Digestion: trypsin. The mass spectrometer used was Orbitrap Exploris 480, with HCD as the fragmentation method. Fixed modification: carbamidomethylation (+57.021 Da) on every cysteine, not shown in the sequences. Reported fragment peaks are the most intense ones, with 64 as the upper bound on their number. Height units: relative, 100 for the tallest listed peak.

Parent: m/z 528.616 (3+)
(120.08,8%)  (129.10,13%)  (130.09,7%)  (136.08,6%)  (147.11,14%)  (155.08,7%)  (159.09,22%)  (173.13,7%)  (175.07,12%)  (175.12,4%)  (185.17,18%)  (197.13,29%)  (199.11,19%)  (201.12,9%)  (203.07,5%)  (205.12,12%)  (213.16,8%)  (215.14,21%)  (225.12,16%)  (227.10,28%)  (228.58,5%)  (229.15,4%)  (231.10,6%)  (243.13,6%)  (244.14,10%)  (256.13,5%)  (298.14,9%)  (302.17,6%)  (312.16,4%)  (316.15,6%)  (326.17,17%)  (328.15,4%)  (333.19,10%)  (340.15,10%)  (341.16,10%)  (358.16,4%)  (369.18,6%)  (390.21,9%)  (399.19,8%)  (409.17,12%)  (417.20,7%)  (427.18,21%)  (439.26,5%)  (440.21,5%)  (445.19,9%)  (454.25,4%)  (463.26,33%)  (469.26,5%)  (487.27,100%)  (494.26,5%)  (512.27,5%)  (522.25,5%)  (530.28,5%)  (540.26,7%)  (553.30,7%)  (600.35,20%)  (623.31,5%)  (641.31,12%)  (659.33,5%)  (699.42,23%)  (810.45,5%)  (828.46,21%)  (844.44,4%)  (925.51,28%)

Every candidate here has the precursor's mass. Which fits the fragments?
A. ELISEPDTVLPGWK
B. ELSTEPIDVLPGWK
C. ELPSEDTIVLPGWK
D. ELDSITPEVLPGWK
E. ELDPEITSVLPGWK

D, namely ELDSITPEVLPGWK.

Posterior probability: 0.99
Ion assignments:
129.10  y1-H2O
130.09  y1-NH3
147.11  y1
155.08  internal-PG
159.09  Imm-W
173.13  internal-SI-CO
175.07  internal-DS-CO
185.17  internal-VL-CO
199.11  internal-TP
201.12  internal-SI
203.07  internal-DS
213.16  internal-VL
215.14  a2
225.12  b2-H2O
227.10  internal-PE
243.13  b2
244.14  y4++
298.14  internal-LDS-H2O
302.17  internal-SIT
316.15  internal-LDS
326.17  internal-PEV
328.15  internal-TPE
333.19  y2
340.15  b3-H2O
341.16  internal-PGW
358.16  b3
390.21  y3
417.20  a4
427.18  b4-H2O
439.26  internal-PEVL
445.19  b4
454.25  y8-H2O++
463.26  y8++
469.26  y4-H2O
487.27  y4
540.26  b5-H2O
600.35  y5
641.31  b6-H2O
659.33  b6
699.42  y6
810.45  y7-H2O
828.46  y7
925.51  y8